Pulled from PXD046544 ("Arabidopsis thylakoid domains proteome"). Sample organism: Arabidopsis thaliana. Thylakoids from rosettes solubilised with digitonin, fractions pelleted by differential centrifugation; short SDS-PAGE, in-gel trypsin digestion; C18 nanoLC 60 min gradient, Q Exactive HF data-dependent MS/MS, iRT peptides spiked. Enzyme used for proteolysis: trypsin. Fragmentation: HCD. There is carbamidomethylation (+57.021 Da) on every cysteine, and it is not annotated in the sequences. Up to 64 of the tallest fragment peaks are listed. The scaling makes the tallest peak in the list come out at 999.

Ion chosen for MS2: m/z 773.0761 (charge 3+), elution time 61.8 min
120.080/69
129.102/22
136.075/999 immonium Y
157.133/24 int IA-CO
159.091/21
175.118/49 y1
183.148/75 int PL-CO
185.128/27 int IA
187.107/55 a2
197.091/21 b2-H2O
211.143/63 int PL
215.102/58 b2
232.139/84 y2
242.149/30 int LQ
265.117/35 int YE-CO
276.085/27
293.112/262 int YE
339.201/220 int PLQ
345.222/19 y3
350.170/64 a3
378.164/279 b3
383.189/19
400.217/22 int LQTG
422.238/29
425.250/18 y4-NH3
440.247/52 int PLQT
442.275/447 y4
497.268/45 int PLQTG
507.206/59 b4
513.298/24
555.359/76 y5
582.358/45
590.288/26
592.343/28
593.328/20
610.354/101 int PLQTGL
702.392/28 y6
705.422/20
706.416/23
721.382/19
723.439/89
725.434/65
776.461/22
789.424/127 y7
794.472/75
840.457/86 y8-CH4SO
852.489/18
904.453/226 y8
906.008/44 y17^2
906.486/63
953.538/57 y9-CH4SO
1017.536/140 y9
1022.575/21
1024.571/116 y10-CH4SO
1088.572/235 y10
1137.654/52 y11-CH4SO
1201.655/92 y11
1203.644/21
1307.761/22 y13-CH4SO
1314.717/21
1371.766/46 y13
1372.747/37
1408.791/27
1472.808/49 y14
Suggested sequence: (fo)-SVYEPLQTGLIAIDSM(ox)IPIGR
P(correct): 70%
Also possible: S(fo)VYEPLQTGLIAIDSM(ox)IPIGR, probability 20%
Protein: ATP synthase subunit alpha, chloroplastic (atpA, P56757) | Protein positions: 142-162 | Protein's organism: Arabidopsis thaliana